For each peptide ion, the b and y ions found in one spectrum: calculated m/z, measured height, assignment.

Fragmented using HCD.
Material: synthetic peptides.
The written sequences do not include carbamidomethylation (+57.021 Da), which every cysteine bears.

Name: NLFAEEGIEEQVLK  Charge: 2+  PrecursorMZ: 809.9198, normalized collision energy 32
147.113 (17) [y1]
228.134 (88) [b2]
260.197 (22) [y2]
359.265 (14) [y3]
375.203 (100) [b3]
446.240 (14) [b4]
487.324 (22) [y4]
575.282 (7) [b5]
616.366 (28) [y5]
696.356 (4) [y12 2+]
704.325 (4) [b6]
745.409 (49) [y6]
761.346 (5) [b7]
858.493 (17) [y7]
874.430 (3) [b8]
915.515 (80) [y8]
1003.473 (2) [b9]
1044.557 (57) [y9]
1132.516 (5) [b10]
1173.600 (60) [y10]
1244.637 (89) [y11]
1391.705 (67) [y12]

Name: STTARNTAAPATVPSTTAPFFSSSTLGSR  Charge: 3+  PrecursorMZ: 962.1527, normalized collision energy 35
175.119 (11) [y1]
319.172 (5) [y3]
432.257 (3) [y4]
437.723 (4) [b9 2+]
486.249 (5) [b10 2+]
517.273 (4) [b5]
572.291 (4) [b12 2+]
593.299 (9) [y11 2+]
620.336 (9) [y6]
631.316 (3) [b6]
707.368 (10) [y7]
794.400 (15) [y8]
803.401 (13) [b8]
821.907 (7) [y16 2+]
874.438 (82) [b9]
941.469 (18) [y9]
1042.528 (8) [b11]
1088.537 (8) [y10]
1089.545 (5) [b22 2+]
1143.575 (20) [b12]
1185.590 (100) [y11]
1242.644 (39) [b13]
1256.627 (20) [y12]
1357.675 (13) [y13]
1458.722 (5) [y14]
1545.754 (6) [y15]
1642.807 (48) [y16]

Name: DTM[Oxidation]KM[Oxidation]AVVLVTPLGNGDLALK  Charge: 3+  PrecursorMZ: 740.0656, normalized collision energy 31
147.113 (23) [y1]
260.197 (9) [y2]
331.234 (8) [y3]
355.646 (7) [b6 2+]
405.180 (33) [b7 2+]
444.318 (14) [y4]
454.714 (44) [b8 2+]
492.212 (5) [b4]
499.287 (43) [y10 2+]
511.256 (26) [b9 2+]
549.811 (17) [y11 2+]
611.315 (15) [b11 2+]
616.366 (16) [y6]
710.285 (15) [b6]
730.409 (9) [y7]
787.431 (46) [y8]
809.353 (47) [b7]
830.426 (3) [b16 2+]
900.515 (21) [y9]
908.422 (75) [b8]
944.481 (4) [b18 2+]
997.568 (100) [y10]
1021.506 (45) [b9]
1098.615 (31) [y11]
1120.574 (6) [b10]
1197.684 (6) [y12]
1221.622 (9) [b11]

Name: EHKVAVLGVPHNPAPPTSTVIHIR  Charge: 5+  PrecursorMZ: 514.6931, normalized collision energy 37
175.119 (28) [y1]
213.135 (9) [y3 2+]
267.109 (24) [b2]
269.677 (8) [y4 2+]
288.203 (13) [y2]
332.692 (2) [b6 2+]
341.870 (2) [y9 3+]
374.221 (11) [y10 3+]
389.235 (3) [b7 2+]
389.893 (2) [b11 3+]
395.204 (7) [b3]
413.251 (5) [y7 2+]
417.745 (5) [b8 2+]
425.262 (44) [y3]
427.907 (13) [b12 3+]
430.251 (2) [y12 3+]
460.258 (5) [b13 3+]
463.775 (5) [y8 2+]
467.279 (5) [b9 2+]
483.937 (3) [b14 3+]
494.272 (15) [b4]
512.301 (36) [y9 2+]
538.346 (45) [y4]
546.302 (2) [y15 3+]
560.827 (100) [y10 2+]
565.309 (14) [b5]
584.335 (7) [b11 2+]
637.414 (23) [y5]
641.357 (8) [b12 2+]
664.378 (8) [b6]
725.402 (6) [b14 2+]
738.462 (15) [y6]
825.494 (36) [y7]
834.483 (5) [b8]
926.542 (25) [y8]
933.552 (3) [b9]
1023.595 (31) [y9]
1120.647 (10) [y10]

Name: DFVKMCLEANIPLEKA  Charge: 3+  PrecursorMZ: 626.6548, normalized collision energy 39
218.150 (43) [y2]
263.103 (39) [b2]
279.168 (18) [y5 2+]
347.193 (25) [y3]
362.171 (11) [b3]
391.172 (4) [b6 2+]
460.277 (13) [y4]
490.266 (3) [b4]
557.329 (100) [y5]
621.307 (13) [b5]
670.413 (6) [y6]
781.337 (19) [b6]
784.456 (5) [y7]
855.493 (6) [y8]
894.421 (7) [b7]
984.536 (2) [y9]
1023.464 (5) [b8]
1094.501 (3) [b9]
1208.544 (4) [b10]

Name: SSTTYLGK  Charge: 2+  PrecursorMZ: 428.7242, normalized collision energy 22
147.113 (2) [y1]
175.071 (43) [b2]
204.134 (14) [y2]
240.644 (1) [y4 2+]
276.119 (1) [b3]
291.168 (2) [y5 2+]
317.218 (9) [y3]
341.692 (12) [y6 2+]
377.167 (1) [b4]
385.208 (4) [y7 2+]
480.282 (22) [y4]
540.230 (1) [b5]
581.329 (45) [y5]
653.314 (1) [b6]
682.377 (100) [y6]
769.409 (13) [y7]

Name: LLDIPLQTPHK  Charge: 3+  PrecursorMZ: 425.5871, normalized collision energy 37
147.113 (34) [y1]
227.175 (24) [b2]
284.172 (48) [y2]
342.202 (42) [b3]
381.224 (100) [y3]
410.737 (45) [y7 2+]
455.286 (5) [b4]
482.272 (20) [y4]
610.331 (30) [y5]
723.415 (40) [y6]
820.468 (64) [y7]

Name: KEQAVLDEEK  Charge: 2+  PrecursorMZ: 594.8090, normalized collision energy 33
147.113 (64) [y1]
258.145 (80) [b2]
276.155 (62) [y2]
386.203 (18) [b3]
405.198 (43) [y3]
457.235 (31) [b8 2+]
457.241 (31) [b4]
520.225 (70) [y4]
556.309 (32) [b5]
633.309 (87) [y5]
669.393 (21) [b6]
732.377 (56) [y6]
784.420 (46) [b7]
803.415 (80) [y7]
913.463 (51) [b8]
931.473 (70) [y8]
1042.505 (35) [b9]
1060.516 (100) [y9]

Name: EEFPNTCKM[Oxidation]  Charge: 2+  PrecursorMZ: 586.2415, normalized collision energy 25
166.053 (7) [y1]
259.092 (45) [b2]
294.148 (6) [y2]
383.665 (75) [y6 2+]
406.161 (11) [b3]
454.179 (8) [y3]
457.199 (52) [y7 2+]
521.720 (1) [y8 2+]
555.227 (11) [y4]
617.257 (1) [b5]
669.269 (11) [y5]
718.304 (1) [b6]
766.322 (100) [y6]
878.335 (1) [b7]
913.391 (21) [y7]
1006.430 (1) [b8]
1042.433 (1) [y8]

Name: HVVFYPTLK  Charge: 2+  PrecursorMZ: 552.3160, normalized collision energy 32
147.113 (22) [y1]
237.135 (100) [b2]
260.197 (17) [y2]
323.671 (1) [b5 2+]
336.203 (17) [b3]
361.245 (4) [y3]
372.197 (2) [b6 2+]
422.721 (2) [b7 2+]
458.297 (65) [y4]
479.263 (1) [b8 2+]
483.271 (13) [b4]
621.361 (18) [y5]
646.335 (34) [b5]
743.388 (1) [b6]
768.429 (22) [y6]
844.435 (8) [b7]
867.497 (93) [y7]
957.519 (2) [b8]
966.566 (28) [y8]

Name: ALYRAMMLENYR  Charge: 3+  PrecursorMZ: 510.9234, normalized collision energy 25
175.119 (2) [y1]
185.128 (7) [b2]
226.616 (1) [y3 2+]
252.650 (1) [b4 2+]
288.169 (1) [b5 2+]
291.138 (1) [y4 2+]
338.182 (3) [y2]
347.680 (5) [y5 2+]
353.689 (3) [b6 2+]
413.200 (2) [y6 2+]
419.209 (3) [b7 2+]
452.225 (16) [y3]
475.751 (1) [b8 2+]
478.720 (1) [y7 2+]
504.293 (1) [b4]
540.272 (1) [b9 2+]
575.330 (3) [b5]
581.268 (38) [y4]
592.289 (4) [y9 2+]
673.821 (100) [y10 2+]
678.826 (1) [b11 2+]
694.352 (26) [y5]
706.370 (19) [b6]
730.363 (10) [y11 2+]
825.392 (9) [y6]
837.411 (24) [b7]
950.495 (4) [b8]
956.433 (1) [y7]
1027.470 (1) [y8]
1079.538 (1) [b9]
1193.581 (1) [b10]

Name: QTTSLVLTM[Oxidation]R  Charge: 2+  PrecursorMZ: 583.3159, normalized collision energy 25
175.119 (25) [y1]
230.114 (25) [b2]
318.181 (3) [y5 2+]
322.154 (9) [y2]
331.161 (4) [b3]
418.193 (4) [b4]
423.202 (42) [y3]
468.763 (5) [y8 2+]
519.287 (11) [y9 2+]
536.286 (99) [y4]
635.354 (100) [y5]
748.439 (29) [y6]
835.471 (31) [y7]
936.518 (64) [y8]
991.513 (6) [b9]
1037.566 (11) [y9]

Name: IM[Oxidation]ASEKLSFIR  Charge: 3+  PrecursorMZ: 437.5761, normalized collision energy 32
175.119 (19) [y1]
218.139 (1) [y3 2+]
261.127 (13) [b2]
261.655 (1) [y4 2+]
288.203 (8) [y2]
318.197 (1) [y5 2+]
332.164 (5) [b3]
338.670 (1) [b6 2+]
382.245 (11) [y6 2+]
395.212 (1) [b7 2+]
419.196 (2) [b4]
435.271 (21) [y3]
446.766 (2) [y7 2+]
490.282 (19) [y8 2+]
522.303 (100) [y4]
525.801 (29) [y9 2+]
548.238 (2) [b5]
599.318 (30) [y10 2+]
635.388 (62) [y5]
676.333 (2) [b6]
763.482 (19) [y6]
892.525 (10) [y7]
979.557 (13) [y8]
1023.518 (1) [b9]
1050.594 (3) [y9]

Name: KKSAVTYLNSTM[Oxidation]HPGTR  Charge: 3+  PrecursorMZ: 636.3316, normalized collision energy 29
129.102 (100) [b2 2+]
175.119 (27) [y1]
257.197 (18) [b2]
284.154 (6) [y5 2+]
408.195 (7) [y7 2+]
430.241 (72) [y4]
446.269 (6) [b8 2+]
451.711 (18) [y8 2+]
508.733 (12) [y9 2+]
514.335 (7) [b5]
565.275 (11) [y10 2+]
567.300 (26) [y5]
646.806 (9) [y11 2+]
697.330 (18) [y12 2+]
739.377 (15) [b13 2+]
746.864 (8) [y13 2+]
778.446 (8) [b7]
782.383 (7) [y14 2+]
815.383 (13) [y7]
825.899 (40) [y15 2+]
889.946 (25) [y16 2+]
902.415 (25) [y8]
1016.458 (15) [y9]